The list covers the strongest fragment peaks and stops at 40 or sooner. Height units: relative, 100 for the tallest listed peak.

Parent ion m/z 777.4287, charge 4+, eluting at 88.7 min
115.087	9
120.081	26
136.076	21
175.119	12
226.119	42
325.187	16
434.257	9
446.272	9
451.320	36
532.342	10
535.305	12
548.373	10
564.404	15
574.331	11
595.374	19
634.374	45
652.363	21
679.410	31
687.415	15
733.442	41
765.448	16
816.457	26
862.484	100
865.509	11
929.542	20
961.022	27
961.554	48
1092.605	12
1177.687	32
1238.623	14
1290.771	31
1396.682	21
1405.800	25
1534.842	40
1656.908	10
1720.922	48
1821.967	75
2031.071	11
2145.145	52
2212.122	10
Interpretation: (tmtpro)-ETVVEVPQVTWEDIGGLEDVK(tmtpro)R
ID confidence: 99%
Molecular formula: C126[13C]14H226N30[15N]4O44; Precursor mass error: +0.4 ppm; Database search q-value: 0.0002; Organism: Rattus norvegicus; Observed mass: 3105.686 Da
Matched peaks:
ion	m/z
y(1)	175.119
internal PQ	226.119
internal VPQ	325.187
b(1)	434.257
b(2)	535.305
b(3)	634.374
b(4)	733.442
b(5)	862.484
y(14)^2	961.022
b(6)	961.554
y(8)	1177.687
y(9)	1290.771
y(10)	1405.800
y(11)	1534.842
y(12)	1720.922
y(13)	1821.967
y(15)-H2O	2031.071

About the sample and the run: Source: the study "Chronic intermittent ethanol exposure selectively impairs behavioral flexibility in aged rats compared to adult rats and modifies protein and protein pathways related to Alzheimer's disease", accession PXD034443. Organism: Rattus norvegicus. Recorded for this sample: material: hippocampus; time: young adult (8 weeks old at start); tmt mix: ethanol gavage and water gavage rats; fraction: 22. The digest was prepared with trypsin. Acquisition instrument: Q Exactive HF.